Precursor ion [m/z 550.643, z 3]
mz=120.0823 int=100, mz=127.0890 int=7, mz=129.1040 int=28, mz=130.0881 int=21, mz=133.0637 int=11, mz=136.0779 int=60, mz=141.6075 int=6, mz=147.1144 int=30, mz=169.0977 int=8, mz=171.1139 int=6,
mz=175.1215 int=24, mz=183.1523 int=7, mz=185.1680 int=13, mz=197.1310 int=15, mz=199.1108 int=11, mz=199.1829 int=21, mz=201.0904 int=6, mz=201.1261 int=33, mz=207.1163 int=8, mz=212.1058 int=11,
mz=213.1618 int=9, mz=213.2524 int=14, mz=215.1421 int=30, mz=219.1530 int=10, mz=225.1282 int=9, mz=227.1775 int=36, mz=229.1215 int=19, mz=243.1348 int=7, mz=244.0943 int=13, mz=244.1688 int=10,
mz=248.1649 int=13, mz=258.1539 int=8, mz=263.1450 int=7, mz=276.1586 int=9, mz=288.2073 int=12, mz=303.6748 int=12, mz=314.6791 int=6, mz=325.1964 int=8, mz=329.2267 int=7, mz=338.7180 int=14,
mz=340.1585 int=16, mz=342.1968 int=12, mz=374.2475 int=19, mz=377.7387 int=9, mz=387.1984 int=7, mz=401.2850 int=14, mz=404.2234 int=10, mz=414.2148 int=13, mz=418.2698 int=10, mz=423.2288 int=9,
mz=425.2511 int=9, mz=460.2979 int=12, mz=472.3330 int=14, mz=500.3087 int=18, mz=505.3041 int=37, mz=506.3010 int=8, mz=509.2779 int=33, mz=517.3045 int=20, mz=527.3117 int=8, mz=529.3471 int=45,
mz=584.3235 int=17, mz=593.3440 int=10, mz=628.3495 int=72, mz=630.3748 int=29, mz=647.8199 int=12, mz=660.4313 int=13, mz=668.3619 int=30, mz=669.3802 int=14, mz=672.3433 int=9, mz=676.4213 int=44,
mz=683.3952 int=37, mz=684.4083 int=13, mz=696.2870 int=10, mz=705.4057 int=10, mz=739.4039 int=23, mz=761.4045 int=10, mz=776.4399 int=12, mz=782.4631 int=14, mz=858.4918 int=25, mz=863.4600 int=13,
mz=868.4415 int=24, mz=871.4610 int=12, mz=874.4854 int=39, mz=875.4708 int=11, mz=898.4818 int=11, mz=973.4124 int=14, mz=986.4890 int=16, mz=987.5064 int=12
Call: LYHLGVVEAYSGLTK
Conf.: confident
Theoretical neutral mass: 1648.8825 Da
Share of listed intensity explained: 26%
Bond coverage: 11 of 14
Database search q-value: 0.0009
Protein: ATP-dependent RNA helicase A (DHX9, Q08211)
Assigned peaks: {"129.1040": "y1-18", "130.0881": "y1-17", "136.0779": "Y immonium", "147.1144": "y1", "201.1261": "y4-17^2", "248.1649": "y2", "342.1968": "b6^2", "414.2148": "b3", "418.2698": "y4", "505.3041": "y5", "527.3117": "b4", "584.3235": "b5", "668.3619": "y6", "683.3952": "b6", "739.4039": "y7", "782.4631": "b7", "868.4415": "y8"}

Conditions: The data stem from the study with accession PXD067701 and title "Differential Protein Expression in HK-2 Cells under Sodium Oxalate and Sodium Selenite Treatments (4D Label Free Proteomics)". The sample was taken from Homo sapiens. Conditions of this sample: strain: HK-2; material: cells. For digestion, trypsin was used. Instrument = Q Exactive; fragmentation = HCD.